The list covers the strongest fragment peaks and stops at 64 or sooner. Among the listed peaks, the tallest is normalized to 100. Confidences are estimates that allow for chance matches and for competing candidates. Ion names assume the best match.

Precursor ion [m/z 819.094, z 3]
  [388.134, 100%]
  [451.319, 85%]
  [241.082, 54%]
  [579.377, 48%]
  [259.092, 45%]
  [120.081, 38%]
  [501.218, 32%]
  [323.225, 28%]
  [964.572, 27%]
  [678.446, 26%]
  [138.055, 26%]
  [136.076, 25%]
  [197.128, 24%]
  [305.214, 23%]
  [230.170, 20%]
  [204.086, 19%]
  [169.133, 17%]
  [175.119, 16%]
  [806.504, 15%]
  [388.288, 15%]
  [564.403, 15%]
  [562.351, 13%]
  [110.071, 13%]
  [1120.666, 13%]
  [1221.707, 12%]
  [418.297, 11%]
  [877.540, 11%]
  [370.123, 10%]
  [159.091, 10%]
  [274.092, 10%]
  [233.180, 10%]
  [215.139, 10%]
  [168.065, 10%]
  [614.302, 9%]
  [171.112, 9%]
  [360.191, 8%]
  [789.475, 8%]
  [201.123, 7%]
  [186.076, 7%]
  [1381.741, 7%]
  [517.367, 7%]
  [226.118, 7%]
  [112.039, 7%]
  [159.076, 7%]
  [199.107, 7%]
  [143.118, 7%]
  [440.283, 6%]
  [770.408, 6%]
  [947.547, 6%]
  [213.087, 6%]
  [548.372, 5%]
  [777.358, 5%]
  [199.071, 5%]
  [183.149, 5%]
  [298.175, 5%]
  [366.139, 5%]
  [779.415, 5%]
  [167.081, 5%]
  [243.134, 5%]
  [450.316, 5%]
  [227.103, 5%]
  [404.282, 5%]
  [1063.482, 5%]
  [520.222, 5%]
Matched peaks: b3 (388.134) | y1 (451.319) | b2-H2O (241.082) | y2 (579.377) | b2 (259.092) | b4 (501.218) | y6 (964.572) | y3 (678.446) | imm. Y (136.076) | internal PV (197.128) | intact tag (305.214) | internal PV-CO (169.133) | y4 (806.504) | y2-NH3 (562.351) | y8 (1120.666) | y9 (1221.707) | y5 (877.540) | b3-H2O (370.123) | internal IT (215.139) | b5 (614.302) | internal TP-CO (171.112) | internal PVY (360.191) | y4-NH3 (789.475) | y10 (1381.741) | internal TG (159.076) | internal TP (199.107) | y6-NH3 (947.547) | internal TPV (298.175) | internal EI (243.134) | internal PVYC[Carbamidomethyl] (520.222)
Sequence: [Acetyl]-SEEIITPVYC[Carbamidomethyl]TGVSAQVQK[TMTpro]
Estimated confidence: almost certain
Formula: C101[13C]7H176N24[15N]2O36S | Calculated mass: 2454.2637 Da | Backbone bonds with an ion: 13 of 18 | Protein: Calpain-1 catalytic subunit (CAPN1, P07384) | Location: 2-20 | Organism: Homo sapiens | Order not shown by the fragments: S1-E2, T6-Y9, G12-V13

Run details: The biological source of the sample is Homo sapiens. The sample was digested using trypsin. The measurements used Orbitrap Exploris 480 as the mass spectrometer and HCD for fragmentation.